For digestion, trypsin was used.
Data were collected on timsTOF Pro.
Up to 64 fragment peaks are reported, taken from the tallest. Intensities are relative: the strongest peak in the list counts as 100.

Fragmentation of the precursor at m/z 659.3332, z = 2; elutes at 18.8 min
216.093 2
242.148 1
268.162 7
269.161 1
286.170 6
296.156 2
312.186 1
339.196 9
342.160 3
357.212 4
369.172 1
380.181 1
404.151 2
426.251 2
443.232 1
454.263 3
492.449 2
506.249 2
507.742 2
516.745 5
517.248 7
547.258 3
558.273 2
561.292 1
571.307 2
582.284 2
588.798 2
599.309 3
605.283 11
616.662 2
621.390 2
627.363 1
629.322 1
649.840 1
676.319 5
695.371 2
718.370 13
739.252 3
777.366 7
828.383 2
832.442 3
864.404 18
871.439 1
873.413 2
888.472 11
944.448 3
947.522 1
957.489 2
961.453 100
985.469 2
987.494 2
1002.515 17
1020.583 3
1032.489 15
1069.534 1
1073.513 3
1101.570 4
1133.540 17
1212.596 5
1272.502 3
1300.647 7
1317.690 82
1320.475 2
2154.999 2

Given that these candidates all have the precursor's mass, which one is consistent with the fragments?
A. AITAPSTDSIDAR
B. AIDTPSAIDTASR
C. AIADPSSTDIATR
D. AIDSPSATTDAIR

Final answer: A, AITAPSTDSIDAR. Matched b and y fragment ions: 11 for A, 2 for B, 1 for C and 1 for D.

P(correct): 0.99
Fragment annotation:
- 268.162: b3-H2O
- 286.170: b3
- 339.196: b4-H2O
- 357.212: b4
- 380.181: y7-H2O++
- 454.263: b5
- 507.742: y10-H2O++
- 516.745: y10++
- 558.273: y11-H2O++
- 561.292: y5
- 676.319: y6
- 777.366: y7
- 864.404: y8
- 957.489: b10
- 961.453: y9
- 1032.489: y10
- 1133.540: y11
Further peaks fit a co-eluting peptide: SGAVNGLLSGENAK/2 at m/z 658.84, with b7 599.309, y6 605.283, y7 718.370, y9 888.472, y10 1002.515